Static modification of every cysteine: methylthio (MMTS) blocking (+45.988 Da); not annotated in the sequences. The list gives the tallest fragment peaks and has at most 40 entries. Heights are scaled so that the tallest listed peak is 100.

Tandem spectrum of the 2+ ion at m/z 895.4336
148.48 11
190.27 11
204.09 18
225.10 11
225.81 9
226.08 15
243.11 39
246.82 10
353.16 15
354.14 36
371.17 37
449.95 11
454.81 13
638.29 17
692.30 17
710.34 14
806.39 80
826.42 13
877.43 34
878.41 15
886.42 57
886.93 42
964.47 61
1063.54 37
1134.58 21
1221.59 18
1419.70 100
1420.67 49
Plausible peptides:
1. QNQPTSAVSAPASSETSK (almost certain, 99%)
Mods: none; Molecular formula: C72H120N22O31; Error: +2.0 ppm; Bonds covered: 9 of 17; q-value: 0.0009; Protein's organism: Rattus norvegicus; Measured neutral mass: 1788.853 Da; Residues whose order the peaks leave open: Q1-N2, P4-T5, P11-A12, S13-K18
Explained peaks: [(225.10, "b_2-H2O"), (226.08, "b_2-NH3"), (243.11, "b_2"), (353.16, "b_3-H2O"), (354.14, "b_3-NH3"), (371.17, "b_3"), (638.29, "y_6"), (692.30, "y_7-NH3"), (710.34, "y_15++"), (806.39, "y_8"), (826.42, "b_8"), (877.43, "y_9"), (886.42, "precursor-H2O++"), (886.93, "precursor-NH3++"), (964.47, "y_10"), (1063.54, "y_11"), (1134.58, "y_12"), (1221.59, "y_13"), (1419.70, "y_15")]

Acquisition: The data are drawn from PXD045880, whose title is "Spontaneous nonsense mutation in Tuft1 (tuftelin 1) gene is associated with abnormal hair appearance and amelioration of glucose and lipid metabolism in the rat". The sample is from Rattus norvegicus. Sample details: strain: BXH6 recombinant inbred; material: liver; genotype: Tuft1 nonsense mutant. The peptides result from digestion with trypsin. For these measurements the instrument was Orbitrap Exploris 480 and fragmentation was done by HCD.